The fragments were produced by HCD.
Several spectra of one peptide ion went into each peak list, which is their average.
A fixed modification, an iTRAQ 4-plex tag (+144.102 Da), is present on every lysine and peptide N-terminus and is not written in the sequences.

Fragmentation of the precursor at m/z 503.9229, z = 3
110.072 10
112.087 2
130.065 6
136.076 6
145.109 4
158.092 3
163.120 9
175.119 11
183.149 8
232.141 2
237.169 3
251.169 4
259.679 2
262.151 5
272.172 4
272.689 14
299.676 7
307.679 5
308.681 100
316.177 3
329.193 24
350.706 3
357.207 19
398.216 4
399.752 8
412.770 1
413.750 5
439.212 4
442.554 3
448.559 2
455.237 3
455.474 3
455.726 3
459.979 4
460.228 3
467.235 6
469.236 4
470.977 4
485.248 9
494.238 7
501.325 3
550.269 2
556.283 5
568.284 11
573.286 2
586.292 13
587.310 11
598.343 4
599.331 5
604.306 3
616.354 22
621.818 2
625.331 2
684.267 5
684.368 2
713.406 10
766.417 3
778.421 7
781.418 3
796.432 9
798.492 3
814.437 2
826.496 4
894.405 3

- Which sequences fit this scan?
  1. RISDPLTSS(+79.97)PGR (prob. 0.90)
2. RISDPLTS(+79.97)SPGR (prob. 0.05)

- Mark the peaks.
  y1 +R = 175.119 | y2 +G = 232.141 | y3 +P = 329.193 | y6 +TSS(+79.97) = 684.267 | y8 +PL = 894.405 | b3 +RIS = 501.325 | b3++ = 251.169 | b4 +D = 616.354 | b4++ = 308.681 | b5 +P = 713.406 | b5++ = 357.207 | b6 +L = 826.496 | b6++ = 413.750 | y1-NH3 = 158.092 | y4-H3PO4 = 398.216 | y5-H3PO4 = 485.248 | y6-H3PO4 = 586.292 | y8-H3PO4 = 796.432 | y11-H3PO4++ = 556.283 | b4-H2O = 598.343 | b4-NH3 = 599.331 | b4-H2O++ = 299.676 | a6 = 798.492 | imm R-NH3 = 112.087 | intact tag = 145.109

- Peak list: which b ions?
  b3, b4, b5 and b6.

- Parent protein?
  DNA replication licensing factor MCM2 (Mcm2, P97310), residues 19 to 30.